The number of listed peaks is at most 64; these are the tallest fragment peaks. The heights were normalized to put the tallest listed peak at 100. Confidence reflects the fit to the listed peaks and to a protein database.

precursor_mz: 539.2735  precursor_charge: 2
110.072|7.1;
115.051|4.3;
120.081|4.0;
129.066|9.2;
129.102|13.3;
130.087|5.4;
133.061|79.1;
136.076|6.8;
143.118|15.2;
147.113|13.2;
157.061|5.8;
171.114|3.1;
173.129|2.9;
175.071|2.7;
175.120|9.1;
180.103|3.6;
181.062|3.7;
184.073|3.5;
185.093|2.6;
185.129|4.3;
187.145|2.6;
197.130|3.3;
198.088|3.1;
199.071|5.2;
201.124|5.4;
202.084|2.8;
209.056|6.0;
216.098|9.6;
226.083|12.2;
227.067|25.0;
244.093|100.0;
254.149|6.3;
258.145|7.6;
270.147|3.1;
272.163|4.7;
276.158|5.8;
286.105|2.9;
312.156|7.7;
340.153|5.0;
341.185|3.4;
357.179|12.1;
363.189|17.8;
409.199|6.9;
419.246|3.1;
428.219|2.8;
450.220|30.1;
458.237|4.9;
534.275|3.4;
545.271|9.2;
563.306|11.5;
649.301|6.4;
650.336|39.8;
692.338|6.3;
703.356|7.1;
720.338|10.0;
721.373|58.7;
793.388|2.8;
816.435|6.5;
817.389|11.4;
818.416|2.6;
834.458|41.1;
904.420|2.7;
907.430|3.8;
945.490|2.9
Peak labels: [(147.113, "y1 +K"), (276.158, "y2 +E"), (363.189, "y3 +S"), (450.220, "y4 +S"), (563.306, "y5 +L"), (650.336, "y6 +S"), (721.373, "y7 +A"), (834.458, "y8 +L"), (244.093, "b2 +DQ"), (357.179, "b3 +L"), (428.219, "b4 +A"), (129.102, "y1-H2O"), (130.087, "y1-NH3"), (258.145, "y2-H2O"), (945.490, "y9-NH3"), (226.083, "b2-H2O"), (227.067, "b2-NH3"), (340.153, "b3-NH3"), (216.098, "a2"), (173.129, "int SL-CO"), (185.129, "int LA"), (201.124, "int SL"), (254.149, "int LAS-H2O"), (272.163, "int LAS")]
Sequence: DQLASLSSEK
Confidence: 0.99
Elemental formula: C44H76N12O19 | Calculated mass: 1076.5350 Da | Precursor error: -2.3 ppm
Another precursor seems to contribute: SSSPADDIMR (2+), giving b2 175.071, y1 175.120, y3 419.246, y4 534.275, y5 649.301, y6 720.338, y7 817.389, y8 904.420

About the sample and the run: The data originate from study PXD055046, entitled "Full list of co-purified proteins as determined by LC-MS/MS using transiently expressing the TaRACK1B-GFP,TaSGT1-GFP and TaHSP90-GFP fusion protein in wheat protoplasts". This one is from Triticum aestivum. Peptides were generated by digestion with trypsin. Note that fragmentation was by HCD.